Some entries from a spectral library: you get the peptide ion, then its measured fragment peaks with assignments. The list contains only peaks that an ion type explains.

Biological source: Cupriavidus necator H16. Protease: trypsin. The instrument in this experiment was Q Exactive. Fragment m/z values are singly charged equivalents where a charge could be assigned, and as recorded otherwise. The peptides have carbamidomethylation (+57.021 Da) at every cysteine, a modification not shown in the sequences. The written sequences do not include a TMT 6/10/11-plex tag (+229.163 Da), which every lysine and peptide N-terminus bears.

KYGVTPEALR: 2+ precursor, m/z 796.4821
112.088,1 imm(R-NH3)
158.093,2 y1-NH3
175.120,14 y1
230.171,14 whole tag
271.178,1 y2-NH3
298.141,2 internal PEA
359.242,6 y3
559.435,2 a1
568.312,1 y5-NH3
585.337,2 y5
587.430,5 b1
686.387,1 y6
750.495,2 b2
807.515,2 b3
842.474,2 y8
878.590,3 a4
906.583,5 b4
979.639,2 a5
1005.538,5 y9
1007.632,8 b5
1205.737,3 a7
1233.729,10 b7
1304.767,8 b8
1417.849,3 b9
1591.964,100 precursor
ID confidence: 0.99

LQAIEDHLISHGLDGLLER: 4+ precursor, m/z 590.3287
101.072,6 imm(Q)
102.056,8 imm(E)
110.072,100 imm(H)
112.088,4 imm(R-NH3)
143.119,13 internal GL-CO
158.093,6 y1-NH3
171.114,6 internal GL
175.120,24 y1
197.104,4 internal SH-CO
199.181,6 internal LI-CO
200.105,3 internal QA
215.140,7 internal IE-CO
223.157,3 internal HL-CO
225.099,9 internal SH
227.177,4 internal LI
230.172,12 whole tag
243.136,9 internal IE
251.152,4 internal HL
253.095,7 internal DH
304.164,3 y2
343.256,10 b1
364.126,5 internal EDH-H2O
366.179,4 internal DHL
382.137,5 internal EDH
417.248,7 y3
471.315,29 b2
495.221,4 internal IEDH
509.782,4 b7-H2O++
514.358,7 a3
542.353,41 b3
587.353,42 y5
655.436,13 b4
702.381,29 y6
784.477,7 b5
815.464,9 y7
872.483,33 y8
899.506,33 b6
1008.569,19 a7
1009.548,7 y9
1036.568,43 b7
1096.579,10 y10
1121.658,7 a8
1149.652,25 b8
1209.658,5 y11
1262.737,11 b9
1322.748,4 y12
1331.756,23 b10-H2O
1349.767,15 b10
1458.833,8 a11
1468.820,4 b11-H2O
1486.827,9 b11
1543.851,11 b12
1828.978,4 b15
ID confidence: 0.99

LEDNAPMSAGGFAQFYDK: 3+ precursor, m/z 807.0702
101.072,5 imm(Q)
102.056,3 imm(E)
120.082,74 imm(F)
136.076,11 imm(Y)
159.077,4 internal SA
177.103,4 internal GF-CO
191.119,4 internal FA-CO
200.104,8 internal AQ
205.098,3 internal GF
219.114,3 internal FA
229.102,7 internal PM
230.171,65 whole tag
248.141,3 internal QF-CO
262.120,6 internal GGF
273.121,3 internal SAGG
276.135,3 internal QF
298.123,24 internal PMS-H2O
315.261,11 a1
316.134,7 internal PMS
333.157,3 internal AGGF
343.256,18 b1
347.173,3 internal FAQ
376.277,65 y1
444.191,3 internal PMSAG
472.299,11 b2
491.304,27 y2
587.325,18 b3
654.368,43 y3
673.376,2 a4
701.367,35 b4
744.411,18 a5
754.394,3 b5-H2O
755.382,2 b5-NH3
772.405,100 b5
801.436,33 y4
869.459,17 b6
911.483,6 y5-H2O
912.471,8 y5-NH3
929.493,12 y5
972.502,4 a7
1000.500,5 b7
1059.536,2 a8
1069.519,12 b8-H2O
1087.532,11 b8
1140.559,9 b9-H2O
1158.568,4 b9
1215.589,4 b10
1261.641,5 y9
1419.691,3 b12
ID confidence: 0.99

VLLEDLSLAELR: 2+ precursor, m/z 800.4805
102.056,3 imm(E)
112.088,4 imm(R-NH3)
158.093,5 y1-NH3
175.120,24 y1
230.172,57 whole tag
271.178,6 y2-NH3
288.205,21 y2
301.246,13 a1
314.173,2 internal LAE
329.241,24 b1
414.330,2 a2
442.326,11 b2
555.408,5 b3
684.452,4 b4
912.566,4 b6
916.510,5 y8
981.582,3 b7-H2O
999.600,8 b7
1045.554,5 y9
1094.664,2 b8-H2O
1112.673,2 b8
1158.641,11 y10
1183.722,3 b9
1271.726,17 y11
1312.760,4 b10
1599.958,100 precursor
ID confidence: 0.99

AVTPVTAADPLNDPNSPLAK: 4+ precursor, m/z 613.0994
115.087,4 internal AA-CO
143.082,5 internal AA
145.098,10 internal TA-CO
155.082,2 internal TA-H2O
157.098,3 internal SP-CO
167.082,6 internal SP-H2O
169.134,7 internal PV-CO
173.093,15 internal TA
183.150,40 internal PL-CO
184.109,3 internal PN-CO
185.093,9 internal SP
197.129,3 internal PV
202.083,4 internal NS
211.145,20 internal PL
212.104,17 internal PN
213.088,6 internal DP
228.135,2 internal LN
230.078,3 internal ND
230.171,25 whole tag
244.130,3 internal TAA
258.110,5 internal AAD
273.213,5 a1
280.167,26 internal VTP-H2O
281.125,4 internal PNS-H2O
298.177,7 internal VTP
299.136,15 internal PNS
301.209,15 b1
325.188,14 internal PLN
326.172,5 internal DPL
343.163,3 internal LND
359.157,8 internal TAAD
369.214,2 internal PVTA
372.282,5 a2
376.277,45 y1
400.277,27 b2
414.163,2 internal DPNS
440.216,35 internal DPLN
447.314,77 y2
473.330,4 a3
483.314,26 b3-H2O
501.325,100 b3
537.269,2 internal PLNDP
555.280,2 internal PVTAAD
560.398,29 y3
570.384,8 a4
580.367,21 b4-H2O
598.378,18 b4
651.309,3 internal PLNDPN
657.451,92 y4
669.451,13 a5
697.446,45 b5
726.473,10 y5-H2O
744.483,17 y5
770.496,2 a6
780.484,53 b6-H2O
798.495,33 b6
851.521,18 b7-H2O
858.526,5 y6
869.534,8 b7
937.566,4 y7-H2O
938.554,5 y7-NH3
940.567,6 b8
955.579,33 y7
1037.585,5 b9-H2O
1055.594,20 b9
1070.603,4 y8
1184.642,3 y9
1394.785,5 y11
ID confidence: 0.99

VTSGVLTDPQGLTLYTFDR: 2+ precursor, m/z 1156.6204
112.087,2 imm(R-NH3)
120.081,1 imm(F)
136.076,2 imm(Y)
158.092,3 y1-NH3
175.119,25 y1
215.139,2 internal LT
226.120,4 internal PQ
230.172,42 whole tag
244.130,1 internal SGV
254.150,1 internal GLT-H2O
272.161,1 internal GLT
273.121,3 y2-NH3
283.142,5 internal PQG
290.147,2 y2
301.246,21 a1
329.241,27 b1
396.226,3 internal PQGL
402.293,2 a2
420.189,1 y3-NH3
430.289,13 b2
437.217,2 y3
489.326,2 a3
497.273,2 internal PQGLT
499.309,1 b3-H2O
517.321,8 b3
538.264,3 y4
546.346,1 a4
556.330,2 b4-H2O
574.343,19 b4
610.357,2 internal PQGLTL
645.416,12 a5
673.411,25 b5
701.330,3 y5
786.495,13 b6
814.413,2 y6
869.535,2 b7-H2O
887.543,7 b7
915.459,3 y7
984.562,5 b8-H2O
1002.571,53 b8
1085.564,4 y9
1227.679,2 b10
1284.703,4 b11
1292.661,8 y11-H2O
1310.678,100 y11
1425.704,3 y12
1526.749,4 y13
1639.834,2 y14
1640.847,3 y14 13C
1795.927,2 y16
1882.964,3 y17
1984.014,5 y18
2312.242,44 precursor
ID confidence: 0.99